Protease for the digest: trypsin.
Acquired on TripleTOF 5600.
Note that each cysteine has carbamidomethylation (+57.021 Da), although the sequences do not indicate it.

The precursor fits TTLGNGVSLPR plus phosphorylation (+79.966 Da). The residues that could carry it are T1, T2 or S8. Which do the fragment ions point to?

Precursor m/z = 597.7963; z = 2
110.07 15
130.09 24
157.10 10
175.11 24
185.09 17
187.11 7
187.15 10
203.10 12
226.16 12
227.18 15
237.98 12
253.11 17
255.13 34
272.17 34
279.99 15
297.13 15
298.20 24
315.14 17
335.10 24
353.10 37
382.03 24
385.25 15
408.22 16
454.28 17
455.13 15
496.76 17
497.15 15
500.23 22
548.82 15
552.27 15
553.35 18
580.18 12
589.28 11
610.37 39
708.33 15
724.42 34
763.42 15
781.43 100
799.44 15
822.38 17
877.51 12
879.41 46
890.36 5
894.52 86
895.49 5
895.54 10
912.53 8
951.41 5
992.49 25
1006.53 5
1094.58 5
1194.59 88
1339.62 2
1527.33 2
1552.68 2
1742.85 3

S8 accounts for y9^2+ at 496.76, y8 at 879.41 and y9 at 992.49, which T2 cannot do. y9^2+ at 496.76, y8 at 879.41 and y9 at 992.49 will fit S8 but will not fit T1. The modification sits at S8, so the peptide is TTLGNGVS[+79.9663]LPR.

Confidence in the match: very high
Annotation: 272.17 is y2 +PR, 385.25 is y3 +L, 708.33 is y6 +GVS[+79.9663], 822.38 is y7 +N, 879.41 is y8 +G, 992.49 is y9 +L, 496.76 is y9^2+, 203.10 is b2 +TT, 454.28 is y4-H3PO4, 553.35 is y5-H3PO4, 610.37 is y6-H3PO4, 724.42 is y7-H3PO4, 781.43 is y8-H3PO4, 894.52 is y9-H3PO4, 185.09 is b2-H2O, 548.82 is p-H3PO4^2+, 589.28 is p-NH3^2+, 157.10 is internal-GV